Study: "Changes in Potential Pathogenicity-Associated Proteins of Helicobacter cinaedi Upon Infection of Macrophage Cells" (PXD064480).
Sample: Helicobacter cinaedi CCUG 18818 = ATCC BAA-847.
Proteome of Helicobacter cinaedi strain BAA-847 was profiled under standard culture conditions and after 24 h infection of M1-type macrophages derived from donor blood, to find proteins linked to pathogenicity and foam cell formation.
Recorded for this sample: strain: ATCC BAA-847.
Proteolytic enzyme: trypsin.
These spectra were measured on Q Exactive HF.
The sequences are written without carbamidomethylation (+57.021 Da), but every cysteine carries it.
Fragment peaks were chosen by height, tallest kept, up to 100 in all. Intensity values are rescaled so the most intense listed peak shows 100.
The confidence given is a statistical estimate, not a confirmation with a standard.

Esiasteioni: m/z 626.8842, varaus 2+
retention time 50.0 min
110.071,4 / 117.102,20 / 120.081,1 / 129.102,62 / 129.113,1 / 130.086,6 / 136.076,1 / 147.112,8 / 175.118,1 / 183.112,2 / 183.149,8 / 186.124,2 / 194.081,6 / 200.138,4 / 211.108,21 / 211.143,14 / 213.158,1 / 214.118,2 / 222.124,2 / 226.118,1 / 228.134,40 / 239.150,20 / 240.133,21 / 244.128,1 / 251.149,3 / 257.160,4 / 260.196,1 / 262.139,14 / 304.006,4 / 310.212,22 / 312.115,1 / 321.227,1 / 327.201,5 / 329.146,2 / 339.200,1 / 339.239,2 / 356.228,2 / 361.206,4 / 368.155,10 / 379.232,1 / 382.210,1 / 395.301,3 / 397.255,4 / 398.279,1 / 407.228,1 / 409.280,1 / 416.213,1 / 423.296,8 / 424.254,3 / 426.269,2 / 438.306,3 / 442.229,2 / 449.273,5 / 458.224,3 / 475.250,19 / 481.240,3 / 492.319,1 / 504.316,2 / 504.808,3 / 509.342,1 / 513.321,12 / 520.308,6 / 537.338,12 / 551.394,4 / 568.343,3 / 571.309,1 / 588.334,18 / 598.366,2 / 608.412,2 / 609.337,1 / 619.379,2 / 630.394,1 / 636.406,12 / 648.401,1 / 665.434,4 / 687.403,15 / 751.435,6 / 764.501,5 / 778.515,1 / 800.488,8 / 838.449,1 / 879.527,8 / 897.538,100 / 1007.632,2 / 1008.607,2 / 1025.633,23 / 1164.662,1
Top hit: VQKPIVINVDK, probability 99%
Mods: none; Precursor error: -1.0 ppm; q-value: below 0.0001; Protein: Large ribosomal subunit protein uL15 (rplO, A0AAI8MLQ6); Residues: 69-79; Species: Helicobacter cinaedi; Precursor neutral mass: 1251.754 Da; Order not fixed by the main ion series: V1-Q2
Identified fragments:
147.112 → y1
262.139 → y2
361.206 → y3
475.250 → y4
588.334 → y5
687.403 → y6
800.488 → y7
897.538 → y8
449.273 → y8++
1025.633 → y9
513.321 → y9++
228.134 → b2
356.228 → b3
665.434 → b6
778.515 → b7
129.102 → y1-H2O
130.086 → y1-NH3
244.128 → y2-H2O
458.224 → y4-NH3
571.309 → y5-NH3
879.527 → y8-H2O
1007.632 → y9-H2O
1008.607 → y9-NH3
504.316 → y9-H2O++
504.808 → y9-NH3++
568.343 → y10-H2O++
211.108 → b2-NH3
339.200 → b3-NH3
648.401 → b6-NH3
200.138 → a2
183.149 → PI-CO internal
186.124 → NV-CO internal
211.143 → PI internal
213.158 → IV internal
214.118 → NV internal
257.160 → QK internal
310.212 → PIV internal
327.201 → VIN internal
329.146 → NVD internal
339.239 → KPI internal
423.296 → PIVI internal
426.269 → VINV internal
438.306 → KPIV internal
442.229 → INVD internal
537.338 → PIVIN internal
636.406 → PIVINV internal